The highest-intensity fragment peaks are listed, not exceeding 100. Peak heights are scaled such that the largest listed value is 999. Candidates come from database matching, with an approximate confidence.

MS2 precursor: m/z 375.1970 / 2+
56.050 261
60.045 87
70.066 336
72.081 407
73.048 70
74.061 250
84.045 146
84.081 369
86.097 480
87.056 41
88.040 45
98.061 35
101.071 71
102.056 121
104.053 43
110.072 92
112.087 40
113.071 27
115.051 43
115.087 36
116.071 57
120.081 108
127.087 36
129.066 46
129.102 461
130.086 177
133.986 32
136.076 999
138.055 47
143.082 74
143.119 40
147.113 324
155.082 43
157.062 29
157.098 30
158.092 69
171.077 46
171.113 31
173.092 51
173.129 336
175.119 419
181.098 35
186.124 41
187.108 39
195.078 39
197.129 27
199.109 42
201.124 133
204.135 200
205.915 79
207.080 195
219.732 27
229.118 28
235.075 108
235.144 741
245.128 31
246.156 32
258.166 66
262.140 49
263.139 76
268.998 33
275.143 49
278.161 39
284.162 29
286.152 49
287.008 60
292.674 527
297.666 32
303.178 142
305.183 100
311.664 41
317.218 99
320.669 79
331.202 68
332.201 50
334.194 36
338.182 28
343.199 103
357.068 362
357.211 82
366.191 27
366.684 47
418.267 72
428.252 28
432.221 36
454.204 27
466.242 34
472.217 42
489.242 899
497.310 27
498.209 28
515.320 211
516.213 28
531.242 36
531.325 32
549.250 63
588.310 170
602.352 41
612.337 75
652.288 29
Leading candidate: M[Oxidation]SPTIGK (0.99)
Molecular formula: C31H56N8O11S
Calculated mass: 748.3789 Da
Precursor error: +0.7 ppm
Matched intensity: 36%
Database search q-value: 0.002
Taxon: Homo sapiens
Stretches of unproven order: none
Fragment ions: {"60.05": "Imm-S", "70.07": "Imm-P", "74.06": "Imm-T", "84.08": "Imm-K-NH3", "86.10": "Imm-L/I", "104.05": "Imm-M", "129.10": "y1-H2O", "130.09": "y1-NH3", "147.11": "y1", "171.08": "b2-CH4SO", "186.12": "y2-H2O", "187.11": "y2-NH3", "201.12": "y4-NH3²⁺", "204.14": "y2", "207.08": "a2", "235.08": "b2", "258.17": "y5²⁺", "292.67": "y6-H2O²⁺", "317.22": "y3", "343.20": "parent-CH4SO²⁺", "366.19": "parent-H2O²⁺", "366.68": "parent-NH3²⁺", "418.27": "y4", "497.31": "y5-H2O", "515.32": "y5", "602.35": "y6"}
Likely also present: YVGEGAR, 2+, precursor 376.19. Ions: y1 175.12, y2 246.16, b2 263.14, y3 303.18, y4 432.22, y5 489.24, y6 588.31

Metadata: Source species: Homo sapiens. Sample conditions: treatment: bait: biotinylated LINC00955 RNA probe. Digested with trypsin. The mass spectrometer used was Q Exactive HF, with HCD as the fragmentation method.